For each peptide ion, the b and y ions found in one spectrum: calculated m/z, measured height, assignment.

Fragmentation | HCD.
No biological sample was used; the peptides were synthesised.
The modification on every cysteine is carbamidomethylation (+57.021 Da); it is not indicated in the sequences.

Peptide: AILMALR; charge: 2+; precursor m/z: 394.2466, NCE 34
175.119 39 y1
185.128 34 b2
288.203 5 y2
298.213 3 b3
359.240 29 y3
429.253 1 b4
490.281 60 y4
603.365 100 y5
716.449 2 y6

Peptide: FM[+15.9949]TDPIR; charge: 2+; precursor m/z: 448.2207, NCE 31
175.119 24 y1
250.645 1 y4^2
288.203 2 y2
295.111 27 b2
301.169 1 y5^2
374.687 6 y6^2
385.256 100 y3
396.159 3 b3
500.283 15 y4
511.186 4 b4
601.330 78 y5
608.238 1 b5
721.323 1 b6
748.366 18 y6

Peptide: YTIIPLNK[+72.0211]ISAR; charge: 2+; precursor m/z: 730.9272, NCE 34
175.119 4 y1
246.156 1 y2
265.118 11 b2
333.188 2 y3
378.202 5 b3
446.272 2 y4
485.788 11 y8^2
491.286 1 b4
542.330 1 y9^2
646.388 2 y5
760.431 6 y6
873.515 4 y7
970.568 100 y8
1083.652 12 y9
1196.736 6 y10
1297.784 1 y11

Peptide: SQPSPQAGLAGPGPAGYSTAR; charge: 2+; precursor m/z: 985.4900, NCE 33
175.119 17 y1
216.098 43 b2
246.156 4 y2
313.151 4 b3
347.204 5 y3
434.236 10 y4
654.321 8 y6
785.902 43 y17^2
822.410 15 y8
877.945 14 y19^2
879.432 5 y9
976.485 65 y10
1033.506 100 y11
1104.543 75 y12
1217.627 14 y13
1274.649 64 y14
1345.686 46 y15
1473.745 5 y16
1570.797 36 y17
1657.829 5 y18
1754.882 14 y19

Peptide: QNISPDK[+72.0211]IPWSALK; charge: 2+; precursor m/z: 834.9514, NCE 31
147.113 76 y1
243.109 62 b2
260.197 55 y2
331.234 10 y3
356.193 26 b3
418.266 6 y4
443.225 18 b4
604.345 3 y5
613.843 8 y10^2
626.322 3 b10^2
657.359 5 y11^2
669.838 1 b11^2
701.398 100 y6
761.899 1 b13^2
770.922 3 y13^2
814.482 23 y7
968.505 1 b8
1014.598 8 y8
1129.625 21 y9
1226.678 39 y10
1251.637 3 b10
1313.710 20 y11
1338.669 1 b11
1426.794 8 y12

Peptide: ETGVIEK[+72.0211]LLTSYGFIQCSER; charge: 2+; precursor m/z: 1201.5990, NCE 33
175.119 76 y1
231.098 16 b2
288.119 63 b3
304.162 18 y2
387.187 100 b4
391.194 38 y3
500.271 56 b5
629.314 28 b6
829.430 80 b7
942.514 47 b8
996.457 79 y8
1055.598 18 b9
1156.646 6 b10

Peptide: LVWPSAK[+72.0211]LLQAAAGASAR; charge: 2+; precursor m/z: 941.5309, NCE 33
175.119 9 y1
213.160 13 b2
246.156 3 y2
333.188 5 y3
399.239 4 b3
404.225 3 y4
461.247 14 y5
496.292 4 b4
532.284 13 y6
583.324 2 b5
603.321 22 y7
654.361 2 b6
674.358 36 y8
711.411 1 b13^2
742.415 28 y15^2
802.417 48 y9
835.455 23 y16^2
854.475 3 b17^2
854.477 3 b7
915.501 59 y10
967.561 2 b8
1028.585 53 y11
1208.704 1 b10
1228.701 33 y12
1299.738 19 y13
1386.770 24 y14
1483.823 100 y15
1669.902 6 y16

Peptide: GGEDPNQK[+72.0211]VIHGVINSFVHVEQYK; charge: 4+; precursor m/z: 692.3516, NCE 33
115.050 30 b2
147.113 58 y1
244.093 57 b3
310.176 15 y2
359.120 19 b4
402.206 47 y6^2
438.235 26 y3
552.955 18 y14^3
567.277 32 y4
666.346 35 y5
682.354 18 y11^2
690.377 45 y17^3
760.399 22 y13^2
803.405 100 y6
803.429 100 y20^3
828.928 28 y14^2
902.473 29 y7
935.005 23 y16^2
1049.542 20 y8
1250.616 20 y10
1363.700 18 y11

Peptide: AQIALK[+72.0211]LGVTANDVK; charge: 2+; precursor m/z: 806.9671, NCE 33
147.113 23 y1
200.103 100 b2
246.181 9 y2
313.187 49 b3
361.208 5 y3
384.224 28 b4
475.251 16 y4
497.308 14 b5
546.288 15 y5
647.336 34 y6
650.877 2 y12^2
697.424 10 b6
746.404 9 y7
803.426 81 y8
810.508 3 b7
916.510 71 y9
1116.626 48 y10
1229.710 34 y11
1300.747 40 y12
1413.831 12 y13

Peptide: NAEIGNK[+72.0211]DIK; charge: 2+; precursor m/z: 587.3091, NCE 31
147.113 68 y1
186.087 81 b2
260.197 31 y2
315.130 57 b3
373.706 7 y6^2
375.224 11 y3
428.214 3 b4
575.340 11 y4
599.278 6 b6
689.383 8 y5
746.404 100 y6
859.488 57 y7
988.531 41 y8
1059.568 6 y9

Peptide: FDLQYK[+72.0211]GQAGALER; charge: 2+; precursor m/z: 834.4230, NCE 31
175.119 50 y1
263.103 38 b2
304.162 9 y2
376.187 31 b3
417.246 16 y3
462.727 4 b7^2
488.283 8 y4
501.272 2 y9^2
504.245 19 b4
545.304 20 y5
616.341 22 y6
626.304 4 b11^2
667.309 4 b5
744.400 12 y7
747.367 1 b13^2
801.421 100 y8
867.425 6 b6
924.446 1 b7
1001.537 21 y9
1164.601 35 y10
1180.563 1 b10
1292.659 5 y11
1493.727 1 b13

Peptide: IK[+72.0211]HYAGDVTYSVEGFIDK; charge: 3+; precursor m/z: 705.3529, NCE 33
131.574 1 y2^2
147.113 13 y1
262.140 35 y2
307.668 2 b4^2
314.207 8 b2
343.187 3 b5^2
371.698 1 b6^2
375.224 26 y3
404.216 1 y7^2
429.211 54 b7^2
451.266 31 b3
478.745 7 b8^2
522.292 11 y4
529.264 14 y9^2
529.269 14 b9^2
579.314 52 y5
610.801 2 b10^2
614.330 18 b4
654.317 2 b11^2
685.367 18 b5
708.356 62 y6
742.388 9 b6
807.425 41 y7
857.415 72 b7
894.457 100 y8
956.484 40 b8
1057.520 65 y9
1057.531 65 b9
1158.568 20 y10
1220.595 3 b10
1257.636 1 y11
1307.627 2 b11